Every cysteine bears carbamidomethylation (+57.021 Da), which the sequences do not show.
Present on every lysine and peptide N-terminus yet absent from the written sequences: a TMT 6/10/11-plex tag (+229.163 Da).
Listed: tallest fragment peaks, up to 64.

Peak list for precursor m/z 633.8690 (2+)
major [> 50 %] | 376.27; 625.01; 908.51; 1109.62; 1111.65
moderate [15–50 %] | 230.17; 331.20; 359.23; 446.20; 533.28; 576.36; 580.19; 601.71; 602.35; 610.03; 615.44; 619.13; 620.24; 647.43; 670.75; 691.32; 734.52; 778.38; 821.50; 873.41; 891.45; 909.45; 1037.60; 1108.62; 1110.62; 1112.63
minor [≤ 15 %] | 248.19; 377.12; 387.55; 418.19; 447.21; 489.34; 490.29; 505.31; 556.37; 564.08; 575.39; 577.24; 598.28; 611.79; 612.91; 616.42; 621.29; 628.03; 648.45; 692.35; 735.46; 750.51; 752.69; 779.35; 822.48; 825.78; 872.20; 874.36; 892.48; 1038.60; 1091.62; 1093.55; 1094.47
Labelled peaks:
y1 +K: 376.27
y2 +L: 489.34
y3 +S: 576.36
y4 +A: 647.43
y5 +S: 734.52
y6 +S: 821.50
y7 +S: 908.51
b1 +E: 359.23
b2 +S: 446.20
b3 +S: 533.28
b5 +SA: 691.32
b6 +S: 778.38
b7 +L: 891.45
b4-H2O: 602.35
b7-H2O: 873.41
a1: 331.20
a2: 418.19
a3: 505.31
parent-H2O^2: 625.01
y1 M+1: 377.12
b2 M+1: 447.21
y3 M+1: 577.24
y4 M+1: 648.45
b5 M+1: 692.35
y5 M+1: 735.46
b6 M+1: 779.35
y6 M+1: 822.48
b7-H2O M+1: 874.36
b7 M+1: 892.48
y7 M+1: 909.45
Putative peptide: ESSSASLK (very strong)
PTMs: only the fixed ones; Chemical formula: C48[13C]8H97N11[15N]2O19; Monoisotopic mass: 1265.7233 Da; Bond coverage: 7 of 7; Protein: 5'-3' exoribonuclease 1 (XRN1, Q8IZH2); Protein positions: 1648-1655; Organism: Homo sapiens; Order taken from the database: none

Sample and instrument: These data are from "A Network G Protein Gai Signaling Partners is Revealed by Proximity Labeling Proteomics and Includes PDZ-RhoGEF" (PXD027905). Sample origin: Homo sapiens. Reduction with DTT, chloroacetamide alkylation, trypsin digestion, C18 desalting, TMT10plex labeling, pooled, high-pH reversed-phase fractionation into 8 fractions; nano-LC C18 50 cm, Orbitrap Fusion, multinotch SPS-MS3 quantitation. Enzymatic digestion was performed using trypsin. Mass spectrometer Orbitrap Fusion, fragmentation CID. Low-resolution MS/MS; allow 0.5 m/z on fragment masses.